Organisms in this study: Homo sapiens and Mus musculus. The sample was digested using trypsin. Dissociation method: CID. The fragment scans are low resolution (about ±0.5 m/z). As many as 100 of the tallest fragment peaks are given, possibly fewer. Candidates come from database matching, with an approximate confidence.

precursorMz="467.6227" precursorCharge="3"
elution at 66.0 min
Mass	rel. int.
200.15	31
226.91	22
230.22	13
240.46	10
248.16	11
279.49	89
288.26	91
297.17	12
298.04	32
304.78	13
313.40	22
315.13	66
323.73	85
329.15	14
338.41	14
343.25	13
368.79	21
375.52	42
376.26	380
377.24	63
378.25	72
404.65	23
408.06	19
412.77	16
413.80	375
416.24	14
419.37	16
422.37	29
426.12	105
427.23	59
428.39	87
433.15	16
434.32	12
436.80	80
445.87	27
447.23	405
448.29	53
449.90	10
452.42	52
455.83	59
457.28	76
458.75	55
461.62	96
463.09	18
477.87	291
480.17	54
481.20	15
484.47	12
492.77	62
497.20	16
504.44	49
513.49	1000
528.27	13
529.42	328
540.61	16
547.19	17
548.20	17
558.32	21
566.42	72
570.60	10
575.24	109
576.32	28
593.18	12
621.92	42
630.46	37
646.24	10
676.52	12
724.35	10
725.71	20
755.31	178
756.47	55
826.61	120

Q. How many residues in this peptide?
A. The peptide has 9 residues.

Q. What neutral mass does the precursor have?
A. (m/z − 1.00728) × 3 = 1399.846 Da.

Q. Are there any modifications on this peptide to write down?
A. Yes, the peptide carries a TMT 6/10/11-plex tag on the N-terminus and a TMT 6/10/11-plex tag on K9.

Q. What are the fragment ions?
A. {"376.26": "y(1)", "447.23": "y(2)", "575.24": "y(3)", "288.26": "y(3)²⁺", "323.73": "y(4)²⁺", "436.80": "y(6)²⁺", "529.42": "b(3)", "755.31": "b(5)", "378.25": "b(5)²⁺", "826.61": "b(6)", "413.80": "b(6)²⁺", "513.49": "b(8)²⁺", "558.32": "y(3)-NH3", "461.62": "parent-H2O³⁺", "377.24": "y(1) isotope", "448.29": "y(2) isotope", "576.32": "y(3) isotope", "756.47": "b(5) isotope"}

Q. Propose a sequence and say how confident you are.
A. [TMT6plex]-VTVPEAQAK[TMT6plex]
Reliability: 99%

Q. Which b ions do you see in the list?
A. b3, b5, b6 and b8.